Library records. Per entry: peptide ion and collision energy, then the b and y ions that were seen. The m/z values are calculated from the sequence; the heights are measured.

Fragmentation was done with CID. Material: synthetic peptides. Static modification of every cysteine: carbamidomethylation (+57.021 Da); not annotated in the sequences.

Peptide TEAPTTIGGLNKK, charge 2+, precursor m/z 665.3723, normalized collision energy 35
m/z 231.10 | ab 8 | annotation b2
m/z 275.21 | ab 1 | annotation y2
m/z 302.13 | ab 6 | annotation b3
m/z 365.23 | ab 1 | annotation y7²⁺
m/z 389.25 | ab 2 | annotation y3
m/z 399.19 | ab 1 | annotation b4
m/z 415.76 | ab 1 | annotation y8²⁺
m/z 466.28 | ab 3 | annotation y9²⁺
m/z 500.24 | ab 1 | annotation b5
m/z 502.33 | ab 1 | annotation y4
m/z 514.81 | ab 63 | annotation y10²⁺
m/z 550.33 | ab 100 | annotation y11²⁺
m/z 559.36 | ab 4 | annotation y5
m/z 592.32 | ab 1 | annotation b12²⁺
m/z 601.28 | ab 6 | annotation b6
m/z 614.85 | ab 5 | annotation y12²⁺
m/z 616.38 | ab 28 | annotation y6
m/z 714.37 | ab 3 | annotation b7
m/z 729.46 | ab 8 | annotation y7
m/z 771.39 | ab 1 | annotation b8
m/z 828.41 | ab 1 | annotation b9
m/z 830.51 | ab 8 | annotation y8
m/z 931.56 | ab 5 | annotation y9
m/z 941.49 | ab 2 | annotation b10
m/z 1028.61 | ab 33 | annotation y10
m/z 1055.54 | ab 1 | annotation b11
m/z 1099.65 | ab 9 | annotation y11
m/z 1183.63 | ab 4 | annotation b12
m/z 1228.69 | ab 1 | annotation y12

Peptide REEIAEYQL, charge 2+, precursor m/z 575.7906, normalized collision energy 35
m/z 260.16 | ab 10 | annotation y2
m/z 286.15 | ab 1 | annotation b2
m/z 300.16 | ab 1 | annotation b5²⁺
m/z 364.68 | ab 2 | annotation b6²⁺
m/z 415.19 | ab 5 | annotation b3
m/z 423.22 | ab 33 | annotation y3
m/z 446.21 | ab 72 | annotation b7²⁺
m/z 510.24 | ab 82 | annotation b8²⁺
m/z 528.28 | ab 16 | annotation b4
m/z 552.27 | ab 13 | annotation y4
m/z 599.31 | ab 23 | annotation b5
m/z 623.30 | ab 9 | annotation y5
m/z 728.36 | ab 100 | annotation b6
m/z 736.39 | ab 3 | annotation y6
m/z 865.43 | ab 1 | annotation y7
m/z 891.42 | ab 38 | annotation b7
m/z 1019.48 | ab 16 | annotation b8

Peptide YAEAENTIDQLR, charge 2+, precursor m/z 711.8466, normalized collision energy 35
m/z 235.11 | ab 17 | annotation b2
m/z 288.20 | ab 15 | annotation y2
m/z 364.15 | ab 22 | annotation b3
m/z 373.21 | ab 1 | annotation y6²⁺
m/z 416.26 | ab 29 | annotation y3
m/z 430.24 | ab 1 | annotation y7²⁺
m/z 435.19 | ab 21 | annotation b4
m/z 494.76 | ab 2 | annotation y8²⁺
m/z 530.28 | ab 2 | annotation y9²⁺
m/z 531.29 | ab 100 | annotation y4
m/z 564.23 | ab 28 | annotation b5
m/z 594.80 | ab 33 | annotation y10²⁺
m/z 630.31 | ab 8 | annotation y11²⁺
m/z 644.37 | ab 48 | annotation y5
m/z 678.27 | ab 15 | annotation b6
m/z 745.42 | ab 43 | annotation y6
m/z 779.32 | ab 11 | annotation b7
m/z 859.46 | ab 90 | annotation y7
m/z 892.40 | ab 23 | annotation b8
m/z 988.51 | ab 68 | annotation y8
m/z 1007.43 | ab 17 | annotation b9
m/z 1059.54 | ab 62 | annotation y9
m/z 1135.49 | ab 13 | annotation b10
m/z 1188.59 | ab 22 | annotation y10
m/z 1248.57 | ab 22 | annotation b11
m/z 1259.62 | ab 2 | annotation y11

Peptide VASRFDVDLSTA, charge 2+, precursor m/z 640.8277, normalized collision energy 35
m/z 191.10 | ab 11 | annotation y2
m/z 258.14 | ab 2 | annotation b3
m/z 278.13 | ab 22 | annotation y3
m/z 388.21 | ab 1 | annotation b7²⁺
m/z 391.22 | ab 6 | annotation y4
m/z 414.25 | ab 7 | annotation b4
m/z 502.26 | ab 27 | annotation b9²⁺
m/z 506.25 | ab 19 | annotation y5
m/z 512.26 | ab 2 | annotation y9²⁺
m/z 545.78 | ab 17 | annotation b10²⁺
m/z 561.31 | ab 11 | annotation b5
m/z 591.29 | ab 11 | annotation y11²⁺
m/z 596.30 | ab 94 | annotation b11²⁺
m/z 605.31 | ab 26 | annotation y6
m/z 676.34 | ab 12 | annotation b6
m/z 720.34 | ab 5 | annotation y7
m/z 775.41 | ab 49 | annotation b7
m/z 867.41 | ab 5 | annotation y8
m/z 890.44 | ab 23 | annotation b8
m/z 1003.52 | ab 100 | annotation b9
m/z 1023.51 | ab 2 | annotation y9
m/z 1090.55 | ab 62 | annotation b10
m/z 1110.54 | ab 6 | annotation y10
m/z 1181.58 | ab 1 | annotation y11
m/z 1191.60 | ab 1 | annotation b11

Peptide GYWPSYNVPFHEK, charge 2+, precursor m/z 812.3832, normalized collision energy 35
m/z 276.16 | ab 1 | annotation y2
m/z 407.17 | ab 7 | annotation b3
m/z 413.21 | ab 2 | annotation y3
m/z 504.22 | ab 2 | annotation b4
m/z 517.26 | ab 1 | annotation y8²⁺
m/z 560.28 | ab 2 | annotation y4
m/z 591.26 | ab 1 | annotation b5
m/z 609.30 | ab 96 | annotation y10²⁺
m/z 657.34 | ab 58 | annotation y5
m/z 674.81 | ab 1 | annotation b11²⁺
m/z 702.34 | ab 80 | annotation y11²⁺
m/z 739.33 | ab 1 | annotation b12²⁺
m/z 754.32 | ab 3 | annotation b6
m/z 756.40 | ab 8 | annotation y6
m/z 783.87 | ab 1 | annotation y12²⁺
m/z 868.36 | ab 1 | annotation b7
m/z 870.45 | ab 12 | annotation y7
m/z 967.43 | ab 15 | annotation b8
m/z 1033.51 | ab 8 | annotation y8
m/z 1064.48 | ab 1 | annotation b9
m/z 1120.54 | ab 10 | annotation y9
m/z 1211.55 | ab 2 | annotation b10
m/z 1217.59 | ab 100 | annotation y10
m/z 1348.61 | ab 4 | annotation b11
m/z 1403.67 | ab 1 | annotation y11
m/z 1477.65 | ab 2 | annotation b12

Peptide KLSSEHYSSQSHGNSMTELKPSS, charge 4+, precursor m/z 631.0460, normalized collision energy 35
m/z 193.08 | ab 1 | annotation y2
m/z 228.12 | ab 1 | annotation b6³⁺
m/z 242.19 | ab 8 | annotation b2
m/z 266.16 | ab 3 | annotation y5²⁺
m/z 273.15 | ab 1 | annotation b5²⁺
m/z 282.48 | ab 2 | annotation b7³⁺
m/z 290.13 | ab 23 | annotation y3
m/z 311.49 | ab 1 | annotation b8³⁺
m/z 329.22 | ab 2 | annotation b3
m/z 340.50 | ab 2 | annotation b9³⁺
m/z 341.68 | ab 10 | annotation b6²⁺
m/z 381.21 | ab 5 | annotation y7²⁺
m/z 416.25 | ab 2 | annotation b4
m/z 418.23 | ab 9 | annotation y4
m/z 423.21 | ab 19 | annotation b7²⁺
m/z 446.73 | ab 4 | annotation y8²⁺
m/z 457.88 | ab 10 | annotation b12³⁺
m/z 458.88 | ab 3 | annotation y13³⁺
m/z 466.73 | ab 6 | annotation b8²⁺
m/z 490.24 | ab 5 | annotation y9²⁺
m/z 501.57 | ab 3 | annotation y14³⁺
m/z 510.24 | ab 3 | annotation b9²⁺
m/z 514.90 | ab 14 | annotation b14³⁺
m/z 530.58 | ab 7 | annotation y15³⁺
m/z 531.31 | ab 30 | annotation y5
m/z 543.91 | ab 43 | annotation b15³⁺
m/z 545.29 | ab 88 | annotation b5
m/z 547.26 | ab 14 | annotation y10²⁺
m/z 574.27 | ab 7 | annotation b10²⁺
m/z 575.77 | ab 39 | annotation y11²⁺
m/z 587.59 | ab 18 | annotation b16³⁺
m/z 617.79 | ab 40 | annotation b11²⁺
m/z 621.28 | ab 9 | annotation b17³⁺
m/z 644.30 | ab 2 | annotation y12²⁺
m/z 659.63 | ab 33 | annotation y18³⁺
m/z 660.36 | ab 22 | annotation y6
m/z 664.29 | ab 10 | annotation b18³⁺
m/z 682.35 | ab 16 | annotation b6
m/z 686.32 | ab 9 | annotation b12²⁺
m/z 687.82 | ab 6 | annotation y13²⁺
m/z 702.64 | ab 14 | annotation y19³⁺
m/z 714.83 | ab 8 | annotation b13²⁺
m/z 731.66 | ab 9 | annotation y20³⁺
m/z 744.68 | ab 8 | annotation b20³⁺
m/z 751.85 | ab 12 | annotation y14²⁺
m/z 760.67 | ab 51 | annotation y21³⁺
m/z 761.40 | ab 90 | annotation y7
m/z 771.85 | ab 48 | annotation b14²⁺
m/z 795.36 | ab 16 | annotation y15²⁺
m/z 798.36 | ab 100 | annotation y22³⁺
m/z 815.37 | ab 24 | annotation b15²⁺
m/z 838.88 | ab 38 | annotation y16²⁺
m/z 845.42 | ab 4 | annotation b7
m/z 880.89 | ab 12 | annotation b16²⁺
m/z 920.41 | ab 19 | annotation y17²⁺
m/z 932.45 | ab 5 | annotation b8
m/z 979.48 | ab 4 | annotation y9
m/z 988.94 | ab 5 | annotation y18²⁺
m/z 995.93 | ab 9 | annotation b18²⁺
m/z 1052.47 | ab 39 | annotation b19²⁺
m/z 1053.46 | ab 9 | annotation y19²⁺
m/z 1093.52 | ab 2 | annotation y10
m/z 1096.98 | ab 1 | annotation y20²⁺
m/z 1116.52 | ab 4 | annotation b20²⁺
m/z 1147.54 | ab 1 | annotation b10
m/z 1150.54 | ab 4 | annotation y11
m/z 1234.57 | ab 1 | annotation b11
m/z 1287.60 | ab 1 | annotation y12
m/z 1371.63 | ab 1 | annotation b12
m/z 1976.88 | ab 1 | annotation y18

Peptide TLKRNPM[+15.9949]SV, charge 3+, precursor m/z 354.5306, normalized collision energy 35
m/z 118.09 | ab 5 | annotation y1
m/z 205.12 | ab 17 | annotation y2
m/z 215.14 | ab 10 | annotation b2
m/z 250.17 | ab 1 | annotation b4²⁺
m/z 307.19 | ab 2 | annotation b5²⁺
m/z 352.15 | ab 1 | annotation y3
m/z 355.72 | ab 1 | annotation b6²⁺
m/z 360.18 | ab 1 | annotation y6²⁺
m/z 424.23 | ab 33 | annotation y7²⁺
m/z 429.24 | ab 38 | annotation b7²⁺
m/z 449.21 | ab 1 | annotation y4
m/z 472.75 | ab 100 | annotation b8²⁺
m/z 480.77 | ab 7 | annotation y8²⁺
m/z 563.25 | ab 1 | annotation y5

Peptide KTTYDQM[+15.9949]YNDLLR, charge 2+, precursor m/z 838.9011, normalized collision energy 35
m/z 288.20 | ab 7 | annotation y2
m/z 331.20 | ab 2 | annotation b3
m/z 369.18 | ab 1 | annotation b6²⁺
m/z 397.21 | ab 1 | annotation y6²⁺
m/z 401.29 | ab 46 | annotation y3
m/z 494.26 | ab 4 | annotation b4
m/z 516.31 | ab 17 | annotation y4
m/z 534.76 | ab 4 | annotation y8²⁺
m/z 581.25 | ab 3 | annotation b9²⁺
m/z 592.27 | ab 10 | annotation y9²⁺
m/z 609.29 | ab 83 | annotation b5
m/z 630.36 | ab 24 | annotation y5
m/z 638.76 | ab 2 | annotation b10²⁺
m/z 673.81 | ab 9 | annotation y10²⁺
m/z 695.30 | ab 2 | annotation b11²⁺
m/z 724.33 | ab 9 | annotation y11²⁺
m/z 737.35 | ab 7 | annotation b6
m/z 751.85 | ab 2 | annotation b12²⁺
m/z 774.85 | ab 26 | annotation y12²⁺
m/z 793.42 | ab 42 | annotation y6
m/z 884.38 | ab 6 | annotation b7
m/z 940.46 | ab 30 | annotation y7
m/z 1047.45 | ab 6 | annotation b8
m/z 1068.51 | ab 100 | annotation y8
m/z 1161.49 | ab 6 | annotation b9
m/z 1183.54 | ab 45 | annotation y9
m/z 1276.52 | ab 36 | annotation b10
m/z 1346.60 | ab 19 | annotation y10
m/z 1389.60 | ab 6 | annotation b11
m/z 1447.65 | ab 31 | annotation y11
m/z 1502.68 | ab 13 | annotation b12
m/z 1548.70 | ab 23 | annotation y12

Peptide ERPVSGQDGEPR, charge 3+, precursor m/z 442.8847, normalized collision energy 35
m/z 136.59 | ab 1 | annotation y2²⁺
m/z 175.12 | ab 6 | annotation y1
m/z 192.11 | ab 1 | annotation b3²⁺
m/z 201.11 | ab 1 | annotation y3²⁺
m/z 229.62 | ab 2 | annotation y4²⁺
m/z 241.64 | ab 1 | annotation b4²⁺
m/z 272.17 | ab 40 | annotation y2
m/z 285.16 | ab 3 | annotation b5²⁺
m/z 286.15 | ab 8 | annotation b2
m/z 287.14 | ab 23 | annotation y5²⁺
m/z 313.67 | ab 13 | annotation b6²⁺
m/z 351.16 | ab 22 | annotation y6²⁺
m/z 377.70 | ab 60 | annotation b7²⁺
m/z 379.68 | ab 12 | annotation y7²⁺
m/z 383.20 | ab 3 | annotation b3
m/z 401.21 | ab 12 | annotation y3
m/z 423.19 | ab 20 | annotation y8²⁺
m/z 435.21 | ab 42 | annotation b8²⁺
m/z 458.24 | ab 83 | annotation y4
m/z 463.72 | ab 4 | annotation b9²⁺
m/z 482.27 | ab 10 | annotation b4
m/z 521.25 | ab 18 | annotation y10²⁺
m/z 528.24 | ab 27 | annotation b10²⁺
m/z 569.30 | ab 12 | annotation b5
m/z 573.26 | ab 100 | annotation y5
m/z 599.30 | ab 4 | annotation y11²⁺
m/z 626.33 | ab 15 | annotation b6
m/z 701.32 | ab 3 | annotation y6
m/z 754.38 | ab 7 | annotation b7
m/z 758.34 | ab 1 | annotation y7
m/z 845.37 | ab 1 | annotation y8
m/z 869.41 | ab 1 | annotation b8
m/z 926.43 | ab 1 | annotation b9

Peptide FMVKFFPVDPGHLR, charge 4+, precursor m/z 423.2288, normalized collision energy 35
m/z 142.43 | ab 1 | annotation y3³⁺
m/z 161.43 | ab 1 | annotation y4³⁺
m/z 175.12 | ab 1 | annotation y1
m/z 213.13 | ab 3 | annotation y3²⁺
m/z 232.13 | ab 1 | annotation y6³⁺
m/z 241.65 | ab 1 | annotation y4²⁺
m/z 279.12 | ab 7 | annotation b2
m/z 288.20 | ab 1 | annotation y2
m/z 290.17 | ab 100 | annotation y5²⁺
m/z 297.50 | ab 8 | annotation y8³⁺
m/z 327.18 | ab 1 | annotation b5²⁺
m/z 346.52 | ab 1 | annotation y9³⁺
m/z 347.69 | ab 2 | annotation y6²⁺
m/z 378.18 | ab 2 | annotation b3
m/z 395.55 | ab 2 | annotation y10³⁺
m/z 397.22 | ab 2 | annotation y7²⁺
m/z 400.71 | ab 8 | annotation b6²⁺
m/z 425.26 | ab 1 | annotation y3
m/z 445.75 | ab 18 | annotation y8²⁺
m/z 449.24 | ab 2 | annotation b7²⁺
m/z 468.24 | ab 1 | annotation b12³⁺
m/z 482.28 | ab 4 | annotation y4
m/z 498.77 | ab 1 | annotation b8²⁺
m/z 506.28 | ab 1 | annotation b4
m/z 519.28 | ab 1 | annotation y9²⁺
m/z 556.29 | ab 39 | annotation b9²⁺
m/z 579.34 | ab 4 | annotation y5
m/z 592.81 | ab 2 | annotation y10²⁺
m/z 653.35 | ab 2 | annotation b5
m/z 656.86 | ab 1 | annotation y11²⁺
m/z 694.36 | ab 2 | annotation y6
m/z 706.40 | ab 1 | annotation y12²⁺
m/z 793.43 | ab 1 | annotation y7
m/z 800.42 | ab 6 | annotation b6
m/z 890.48 | ab 1 | annotation y8
m/z 897.47 | ab 1 | annotation b7
m/z 996.54 | ab 1 | annotation b8

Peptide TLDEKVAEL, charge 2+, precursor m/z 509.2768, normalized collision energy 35
m/z 215.14 | ab 26 | annotation b2
m/z 261.14 | ab 3 | annotation y2
m/z 280.18 | ab 1 | annotation y5²⁺
m/z 294.16 | ab 1 | annotation b5²⁺
m/z 330.17 | ab 6 | annotation b3
m/z 332.18 | ab 2 | annotation y3
m/z 343.69 | ab 1 | annotation b6²⁺
m/z 344.70 | ab 1 | annotation y6²⁺
m/z 379.21 | ab 1 | annotation b7²⁺
m/z 402.21 | ab 1 | annotation y7²⁺
m/z 431.25 | ab 2 | annotation y4
m/z 443.73 | ab 13 | annotation b8²⁺
m/z 458.75 | ab 6 | annotation y8²⁺
m/z 459.21 | ab 6 | annotation b4
m/z 559.34 | ab 4 | annotation y5
m/z 587.30 | ab 2 | annotation b5
m/z 686.37 | ab 4 | annotation b6
m/z 688.39 | ab 9 | annotation y6
m/z 757.41 | ab 13 | annotation b7
m/z 803.41 | ab 100 | annotation y7
m/z 886.45 | ab 23 | annotation b8
m/z 916.50 | ab 1 | annotation y8

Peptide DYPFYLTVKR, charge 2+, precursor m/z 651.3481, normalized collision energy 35
m/z 279.10 | ab 1 | annotation b2
m/z 303.21 | ab 1 | annotation y2
m/z 376.15 | ab 1 | annotation b3
m/z 390.24 | ab 1 | annotation y6²⁺
m/z 402.28 | ab 2 | annotation y3
m/z 463.78 | ab 1 | annotation y7²⁺
m/z 503.33 | ab 9 | annotation y4
m/z 512.30 | ab 100 | annotation y8²⁺
m/z 523.22 | ab 1 | annotation b4
m/z 593.83 | ab 38 | annotation y9²⁺
m/z 616.41 | ab 6 | annotation y5
m/z 686.28 | ab 1 | annotation b5
m/z 779.48 | ab 10 | annotation y6
m/z 799.37 | ab 2 | annotation b6
m/z 900.41 | ab 1 | annotation b7
m/z 926.55 | ab 5 | annotation y7
m/z 999.48 | ab 1 | annotation b8
m/z 1023.60 | ab 11 | annotation y8
m/z 1127.58 | ab 1 | annotation b9

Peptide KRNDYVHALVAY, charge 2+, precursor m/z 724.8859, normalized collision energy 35
m/z 253.12 | ab 1 | annotation y2
m/z 285.20 | ab 1 | annotation b2
m/z 337.19 | ab 1 | annotation y6²⁺
m/z 352.19 | ab 1 | annotation y3
m/z 399.25 | ab 1 | annotation b3
m/z 457.24 | ab 2 | annotation b7²⁺
m/z 465.27 | ab 1 | annotation y4
m/z 468.25 | ab 1 | annotation y8²⁺
m/z 492.75 | ab 11 | annotation b8²⁺
m/z 514.27 | ab 9 | annotation b4
m/z 549.30 | ab 46 | annotation b9²⁺
m/z 582.79 | ab 1 | annotation y10²⁺
m/z 598.83 | ab 100 | annotation b10²⁺
m/z 634.35 | ab 82 | annotation b11²⁺
m/z 673.37 | ab 4 | annotation y6
m/z 677.34 | ab 3 | annotation b5
m/z 772.44 | ab 1 | annotation y7
m/z 776.40 | ab 7 | annotation b6
m/z 913.46 | ab 7 | annotation b7
m/z 935.50 | ab 3 | annotation y8
m/z 984.50 | ab 6 | annotation b8
m/z 1050.53 | ab 1 | annotation y9
m/z 1097.59 | ab 3 | annotation b9
m/z 1164.57 | ab 1 | annotation y10
m/z 1196.65 | ab 1 | annotation b10
m/z 1267.69 | ab 1 | annotation b11
m/z 1320.67 | ab 1 | annotation y11